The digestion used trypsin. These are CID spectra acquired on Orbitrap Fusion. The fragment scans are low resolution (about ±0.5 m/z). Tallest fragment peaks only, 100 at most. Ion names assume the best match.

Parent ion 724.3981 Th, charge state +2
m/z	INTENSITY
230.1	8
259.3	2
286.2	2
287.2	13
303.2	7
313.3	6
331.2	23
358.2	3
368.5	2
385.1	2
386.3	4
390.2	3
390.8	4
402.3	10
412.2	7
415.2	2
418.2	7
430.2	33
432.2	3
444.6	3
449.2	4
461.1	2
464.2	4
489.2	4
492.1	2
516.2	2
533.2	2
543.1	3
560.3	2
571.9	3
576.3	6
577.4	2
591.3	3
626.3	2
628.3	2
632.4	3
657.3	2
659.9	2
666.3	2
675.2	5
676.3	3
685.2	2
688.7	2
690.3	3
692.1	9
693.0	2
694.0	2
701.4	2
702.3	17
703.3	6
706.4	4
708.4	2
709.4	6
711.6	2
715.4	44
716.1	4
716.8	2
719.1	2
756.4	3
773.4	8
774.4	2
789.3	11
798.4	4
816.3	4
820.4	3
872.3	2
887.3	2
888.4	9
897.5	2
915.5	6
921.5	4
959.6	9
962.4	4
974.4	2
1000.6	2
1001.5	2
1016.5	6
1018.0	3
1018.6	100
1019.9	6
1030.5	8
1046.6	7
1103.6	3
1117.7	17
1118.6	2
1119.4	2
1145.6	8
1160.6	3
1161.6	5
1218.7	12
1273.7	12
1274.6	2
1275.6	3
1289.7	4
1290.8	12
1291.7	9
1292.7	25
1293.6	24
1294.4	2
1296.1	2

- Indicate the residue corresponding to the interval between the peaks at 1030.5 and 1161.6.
  The observed gap, 131.1, agrees with the residue mass of methionine (M), 131.0.

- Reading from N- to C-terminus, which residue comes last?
  Arginine, R.

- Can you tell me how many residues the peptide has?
  The peptide has 12 residues.

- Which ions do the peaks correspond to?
  y(4) at 432.2, y(5) at 560.3, y(7) at 773.4, y(9) at 959.6, y(10) at 1030.5, y(11) at 1161.6, b(1) at 287.2, b(2) at 418.2, b(3) at 489.2, b(4) at 576.3, b(6) at 789.3, b(7) at 888.4, b(8) at 1016.5, b(9) at 1103.6, b(10) at 1160.6, b(11) at 1273.7, y(7)-NH3 at 756.4, a(2) at 390.2, prec-H2O++ at 715.4, b(4) 13C at 577.4, y(7) 13C at 774.4, b(11) 13C at 1274.6

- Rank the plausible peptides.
  (+229.16)-GMASVNVQSGLR
Confidence: very high
Alternatives: n/a

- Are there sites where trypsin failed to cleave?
  Zero missed sites.